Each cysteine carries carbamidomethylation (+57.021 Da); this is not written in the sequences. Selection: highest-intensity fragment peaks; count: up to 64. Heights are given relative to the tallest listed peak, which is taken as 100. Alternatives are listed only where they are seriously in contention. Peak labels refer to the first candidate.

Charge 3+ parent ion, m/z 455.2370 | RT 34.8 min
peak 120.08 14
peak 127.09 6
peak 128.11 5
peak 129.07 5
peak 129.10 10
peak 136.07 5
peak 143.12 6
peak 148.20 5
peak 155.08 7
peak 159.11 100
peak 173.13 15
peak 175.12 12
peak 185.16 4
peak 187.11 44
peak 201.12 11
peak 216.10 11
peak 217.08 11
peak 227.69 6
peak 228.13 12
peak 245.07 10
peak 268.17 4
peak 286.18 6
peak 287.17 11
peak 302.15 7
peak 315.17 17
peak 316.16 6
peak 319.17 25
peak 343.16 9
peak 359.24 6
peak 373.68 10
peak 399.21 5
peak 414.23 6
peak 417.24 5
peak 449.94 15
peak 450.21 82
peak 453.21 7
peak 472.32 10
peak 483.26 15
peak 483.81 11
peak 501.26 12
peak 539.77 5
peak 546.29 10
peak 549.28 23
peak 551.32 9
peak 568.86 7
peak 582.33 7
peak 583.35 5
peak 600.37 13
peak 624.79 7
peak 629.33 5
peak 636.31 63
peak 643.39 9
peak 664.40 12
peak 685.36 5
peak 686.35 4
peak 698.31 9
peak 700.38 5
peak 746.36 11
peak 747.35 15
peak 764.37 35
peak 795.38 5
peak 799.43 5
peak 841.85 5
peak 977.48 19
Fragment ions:
| m/z | ion |
|---|---|
| 175.12 | y1 |
| 319.17 | y3 |
| 450.21 | y4 |
| 549.28 | y5 |
| 636.31 | y6 |
| 764.37 | y7 |
| 977.48 | y10 |
| 539.77 | y11²⁺ |
| 187.11 | b2 |
| 286.18 | b3 |
| 501.26 | b6 |
| 302.15 | y3-NH3 |
| 746.36 | y7-H2O |
| 747.35 | y7-NH3 |
| 373.68 | y7-H2O²⁺ |
| 483.26 | b6-H2O |
| 582.33 | b7-H2O |
| 159.11 | a2 |
| 173.13 | internal VT-CO |
| 201.12 | internal VT |
| 216.10 | internal QS |
| 228.13 | internal VQ |
| 315.17 | internal VQS |
| 414.23 | internal VQSV |
Candidates: {"SVVTGGVQSVMGSR": "99%"}
Molecular formula: C55H98N18O20S | Precursor mass error: -2.5 ppm | Share of listed intensity explained: 65% | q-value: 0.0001 | Source protein: Perilipin-3 (PLIN3, O60664) | Position in protein: 167-180 | Residues the ladder does not order: S1-V2, G12-S13

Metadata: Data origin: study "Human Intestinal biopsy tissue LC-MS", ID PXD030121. Species: Homo sapiens. Sample conditions: material: colon biopsy tissue; clinical group: severe ulcerative colitis; treatment: none (no infliximab history). Protein cleavage by trypsin. MS2 spectra: HCD, acquired on Orbitrap Exploris 480.